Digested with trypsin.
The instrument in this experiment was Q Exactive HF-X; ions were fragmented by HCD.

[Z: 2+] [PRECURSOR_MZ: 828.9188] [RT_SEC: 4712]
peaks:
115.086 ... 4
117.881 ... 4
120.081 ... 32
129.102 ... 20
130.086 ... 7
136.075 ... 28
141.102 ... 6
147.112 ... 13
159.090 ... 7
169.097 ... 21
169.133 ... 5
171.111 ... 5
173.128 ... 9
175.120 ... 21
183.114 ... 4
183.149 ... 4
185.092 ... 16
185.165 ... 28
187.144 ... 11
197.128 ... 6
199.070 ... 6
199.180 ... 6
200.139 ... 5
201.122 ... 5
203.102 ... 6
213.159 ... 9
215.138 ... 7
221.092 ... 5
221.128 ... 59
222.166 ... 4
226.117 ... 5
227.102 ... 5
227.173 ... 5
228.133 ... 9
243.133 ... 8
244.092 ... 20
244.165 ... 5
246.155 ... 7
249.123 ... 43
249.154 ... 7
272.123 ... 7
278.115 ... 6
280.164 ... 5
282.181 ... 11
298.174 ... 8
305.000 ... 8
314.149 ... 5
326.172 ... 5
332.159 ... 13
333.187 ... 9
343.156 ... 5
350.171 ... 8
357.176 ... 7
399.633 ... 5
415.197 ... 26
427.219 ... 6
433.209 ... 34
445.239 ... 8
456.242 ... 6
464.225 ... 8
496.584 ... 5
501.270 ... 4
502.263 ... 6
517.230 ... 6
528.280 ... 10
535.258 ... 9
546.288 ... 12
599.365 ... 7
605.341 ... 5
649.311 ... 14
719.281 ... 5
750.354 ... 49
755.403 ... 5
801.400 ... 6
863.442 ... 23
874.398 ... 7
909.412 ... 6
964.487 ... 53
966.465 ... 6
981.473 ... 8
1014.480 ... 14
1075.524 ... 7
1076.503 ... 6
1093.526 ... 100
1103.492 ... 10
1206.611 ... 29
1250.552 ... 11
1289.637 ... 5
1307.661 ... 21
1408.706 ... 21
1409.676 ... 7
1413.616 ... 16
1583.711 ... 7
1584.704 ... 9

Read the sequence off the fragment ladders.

For the precursor at m/z 828.9188 in charge state 2+, the neutral mass is 1655.823 Da.

y ions in order from the C-terminus, measured from water plus a proton (19.018):
y1 175.120: +156.102 = R
y2 246.155: +71.035 = A
y3 333.187: +87.032 = S
y4 464.225: +131.038 = M
y5 535.258: +71.033 = A
y6 649.311: +114.053 = N
y7 750.354: +101.043 = T
y8 863.442: +113.088 = L/I
y9 964.487: +101.045 = T
y10 1093.526: +129.039 = E
y11 1206.611: +113.085 = L/I
y12 1307.661: +101.050 = T
y13 1408.706: +101.045 = T
Spacing between the final y ion and MH+: 248.12 = a gap (could be F + T, in either order)

Series: b; read from: N-terminus; start: a proton (1.007):
b2 249.123: +248.116 = a gap (could be F + T, in either order)
b3 350.171: +101.048 = T

Putting the steps together: [248.116]TTLETLTNAMSAR. This is not a full sequence. Each L may be isoleucine.

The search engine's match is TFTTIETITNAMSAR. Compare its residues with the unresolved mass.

- TF: calculated 248.116, observed 248.116
Calculated mass 1655.819 Da; observed 1655.823 Da.

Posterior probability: 99%
Fragment assignments:
* 1093.526 = y10
* 221.128 = a2
* 964.487 = y9
* 750.354 = y7
* 249.123 = b2
* 433.209 = b4-H2O
* 120.081 = Imm-F
* 1206.611 = y11
* 863.442 = y8
* 1307.661 = y12
* 1408.706 = y13
* 175.120 = y1
* 185.092 = internal TT-H2O
* 649.311 = y6
* 332.159 = b3-H2O
* 546.288 = b5-H2O
* 187.144 = internal TI-CO
* 535.258 = y5
* 333.187 = y3
* 350.171 = b3
* 243.133 = internal IE
* 464.225 = y4
* 246.155 = y2
* 215.138 = internal TI
* 1075.524 = y10-H2O
* 197.128 = internal TI-H2O
* 1076.503 = y10-NH3
* 203.102 = internal TT
* 1289.637 = y12-H2O